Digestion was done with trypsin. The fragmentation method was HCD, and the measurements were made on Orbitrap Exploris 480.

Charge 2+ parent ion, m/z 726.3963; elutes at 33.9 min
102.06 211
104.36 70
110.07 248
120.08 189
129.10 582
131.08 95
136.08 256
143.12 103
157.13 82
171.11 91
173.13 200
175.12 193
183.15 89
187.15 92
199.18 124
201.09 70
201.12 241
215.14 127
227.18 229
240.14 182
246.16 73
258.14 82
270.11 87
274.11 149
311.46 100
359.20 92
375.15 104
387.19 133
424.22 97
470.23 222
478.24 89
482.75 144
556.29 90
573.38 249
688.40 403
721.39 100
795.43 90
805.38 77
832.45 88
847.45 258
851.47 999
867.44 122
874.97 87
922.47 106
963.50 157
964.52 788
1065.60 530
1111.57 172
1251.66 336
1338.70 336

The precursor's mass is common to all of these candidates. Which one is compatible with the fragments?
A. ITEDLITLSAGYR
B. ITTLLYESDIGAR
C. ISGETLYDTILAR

C
Ion matches (b and y): 3 for A, 4 for B and 11 for C.

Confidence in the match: firm, 99%
Peak labels: {"E immonium": 102.06, "Y immonium": 136.08, "a(2)": 173.13, "y(1)": 175.12, "int. TL-CO": 187.15, "int. IL-CO": 199.18, "b(2)": 201.12, "int. TL": 215.14, "int. IL": 227.18, "b(3)-H2O": 240.14, "y(2)": 246.16, "b(3)": 258.14, "int. SGE": 274.11, "a(4)": 359.20, "int. SGET": 375.15, "b(4)": 387.19, "b(5)-H2O": 470.23, "y(5)": 573.38, "y(6)": 688.40, "y(7)": 851.47, "y(9)": 1065.60, "y(11)": 1251.66, "y(12)": 1338.70}